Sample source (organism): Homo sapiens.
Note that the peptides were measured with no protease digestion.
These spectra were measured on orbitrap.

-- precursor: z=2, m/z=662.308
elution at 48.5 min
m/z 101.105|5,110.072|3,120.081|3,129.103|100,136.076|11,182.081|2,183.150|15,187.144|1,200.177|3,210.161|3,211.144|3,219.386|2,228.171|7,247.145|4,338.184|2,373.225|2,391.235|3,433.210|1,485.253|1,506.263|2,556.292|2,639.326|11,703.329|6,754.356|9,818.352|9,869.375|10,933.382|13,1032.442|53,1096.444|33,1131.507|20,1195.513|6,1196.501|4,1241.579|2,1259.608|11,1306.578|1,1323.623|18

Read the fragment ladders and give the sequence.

Charge 2+ and m/z 662.308 put the neutral mass of the precursor at 1322.601 Da.

Stepping through the y ions from the C-terminus, beginning from water plus a proton (19.018):
y1 182.081: +163.063 = Y
y2 338.184: +156.103 = R
y3 485.253: +147.069 = F
y4 556.292: +71.039 = A
y5 703.329: +147.037 = M(+15.99)
y6 818.352: +115.023 = D
y7 933.382: +115.030 = D
y8 1096.444: +163.062 = Y
y9 1195.513: +99.069 = V
Step from the final y ion to the whole peptide (MH+): 128.10 = K

Series: b; read from: N-terminus; start: a proton (1.007):
b2 228.171: +227.164 = maybe K + V; order not shown
b3 391.235: +163.064 = Y
b4 506.263: +115.028 = D

Calculated mass 1322.597 Da; matched peptide KVYDDM(ox)AFRY.

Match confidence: very high
Peak labels:
- 182.081: y(1)
- 338.184: y(2)
- 485.253: y(3)
- 556.292: y(4)
- 703.329: y(5)
- 818.352: y(6)
- 933.382: y(7)
- 1096.444: y(8)
- 1195.513: y(9)
- 228.171: b(2)
- 391.235: b(3)
- 506.263: b(4)
- 639.326: y(5)-CH4SO
- 754.356: y(6)-CH4SO
- 1032.442: y(8)-CH4SO
- 210.161: b(2)-H2O
- 211.144: b(2)-NH3
- 373.225: b(3)-H2O
- 101.105: a(1)
- 200.177: a(2)
- 120.081: imm F
- 136.076: imm Y